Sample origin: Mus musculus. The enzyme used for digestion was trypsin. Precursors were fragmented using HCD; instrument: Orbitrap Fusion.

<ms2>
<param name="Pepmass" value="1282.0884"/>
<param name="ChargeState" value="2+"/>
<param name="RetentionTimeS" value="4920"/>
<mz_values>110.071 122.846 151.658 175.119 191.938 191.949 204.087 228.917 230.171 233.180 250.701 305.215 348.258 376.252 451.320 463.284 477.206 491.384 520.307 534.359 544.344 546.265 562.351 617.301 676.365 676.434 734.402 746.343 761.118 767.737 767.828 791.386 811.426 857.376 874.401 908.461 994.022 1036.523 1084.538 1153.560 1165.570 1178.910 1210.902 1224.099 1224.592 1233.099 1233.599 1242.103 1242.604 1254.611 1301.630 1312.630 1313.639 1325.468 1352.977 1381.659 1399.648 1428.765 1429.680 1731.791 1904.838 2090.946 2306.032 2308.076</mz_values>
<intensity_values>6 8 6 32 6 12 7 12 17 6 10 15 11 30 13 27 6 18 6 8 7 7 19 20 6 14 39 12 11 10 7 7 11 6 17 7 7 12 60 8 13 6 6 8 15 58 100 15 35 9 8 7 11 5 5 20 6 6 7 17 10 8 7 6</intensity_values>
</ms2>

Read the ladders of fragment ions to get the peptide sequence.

With a charge of 2+, the precursor at m/z 1282.0884 amounts to 2562.162 Da as a neutral molecule.

Series: y; read from: C-terminus; start: water plus a proton (19.018):
y1 175.119: +156.101 = R
y? 546.265: +371.146 = unidentified residues
y? 617.301: +71.036 = A
y? 746.343: +129.042 = E
y? 874.401: +128.058 = Q
y? 1084.538: +210.137 = a mass that would fit L/I + P
Mass difference, last y ion to MH+: 1478.63 = unidentified residues

b fragments, read from the N-terminus, starting with one proton (1.007):
b1 376.252: +375.245 = A with the terminal +304.21
b2 463.284: +87.032 = S
b3 562.351: +99.067 = V
b5 734.402: +172.051 = a mass that would fit D + G
b7 908.461: +174.059 = a gap consistent with S + S
b8 1036.523: +128.062 = Q
b9 1165.570: +129.047 = E
b10 1312.630: +147.060 = F

Between the cleavages of b 1312.630 and y 1084.538, by the precursor mass: 167.01 = S(+79.97)

Putting the steps together: (+304.21)-ASV<gap 172.051><gap 174.059>QEFS(+79.97)<gap 210.137>QEA<gap 371.146>R. This is not a full sequence.

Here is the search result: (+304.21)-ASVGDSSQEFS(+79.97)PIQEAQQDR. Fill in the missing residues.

- GD: calculated 172.048, observed 172.051
- SS: calculated 174.064, observed 174.059
- PI: calculated 210.137, observed 210.137
- QQD: calculated 371.144, observed 371.146
Total: 2562.156 Da calculated, 2562.162 Da from the precursor.

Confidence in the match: 99%
Assigned peaks: 175.119 (y1) | 546.265 (y4) | 617.301 (y5) | 746.343 (y6) | 874.401 (y7) | 1084.538 (y9) | 376.252 (b1) | 463.284 (b2) | 562.351 (b3) | 734.402 (b5) | 908.461 (b7) | 1036.523 (b8) | 1165.570 (b9) | 1312.630 (b10) | 857.376 (y7-NH3) | 1153.560 (y10-H3PO4) | 1429.680 (y12-H3PO4) | 1731.791 (y15-H3PO4) | 544.344 (b3-H2O) | 1381.659 (b11-H3PO4) | 348.258 (a1) | 534.359 (a3) | 1233.099 (p-H3PO4(2+)) | 305.215 (tag ion) | 1233.599 (p-H3PO4(2+) M+1) | 1313.639 (b10 M+1)